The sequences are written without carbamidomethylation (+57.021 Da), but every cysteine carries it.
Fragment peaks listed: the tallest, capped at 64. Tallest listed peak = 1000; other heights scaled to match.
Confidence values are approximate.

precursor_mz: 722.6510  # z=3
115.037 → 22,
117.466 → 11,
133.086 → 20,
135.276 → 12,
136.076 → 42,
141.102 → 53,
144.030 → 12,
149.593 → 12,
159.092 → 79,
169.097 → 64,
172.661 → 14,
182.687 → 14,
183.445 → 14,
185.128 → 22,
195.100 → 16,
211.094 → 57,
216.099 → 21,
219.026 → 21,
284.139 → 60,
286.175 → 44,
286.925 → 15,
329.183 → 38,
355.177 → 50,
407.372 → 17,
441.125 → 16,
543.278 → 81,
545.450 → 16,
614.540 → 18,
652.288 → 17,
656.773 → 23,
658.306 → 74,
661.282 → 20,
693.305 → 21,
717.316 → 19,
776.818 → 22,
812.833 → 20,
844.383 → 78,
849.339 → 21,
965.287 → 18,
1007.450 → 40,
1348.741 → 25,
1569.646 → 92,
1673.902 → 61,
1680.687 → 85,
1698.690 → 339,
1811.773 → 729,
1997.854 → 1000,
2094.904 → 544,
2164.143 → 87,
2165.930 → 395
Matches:
- APWIEQEGPEYW[Dioxidation]DQETR (confidence 35%)
- something else (confidence 65%)
Annotation: y15 1997.854 | y14 1811.773 | y16 2094.904 | precursor 2165.930 | y13 1698.690 | y12 1569.646 | y13-H2O 1680.687 | immonium W 159.092 | b2 169.097 | internal-PW 284.139 | a2 141.102 | b3 355.177 | immonium Y 136.076 | y10(2+) 656.773 | y12-NH3(2+) 776.818 | y6-NH3 849.339

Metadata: organism=Homo sapiens. The sample: strain: Jurkat T cells with heavy-labelled Raji B cells; material: PD-1-OST affinity-purified complexes from cell lysate; extract: Strep-Tactin affinity purification. Digestion was done with trypsin. Measured on Orbitrap Fusion Lumos. Fragment peaks have been charge-reduced to 1+ wherever their charge could be determined.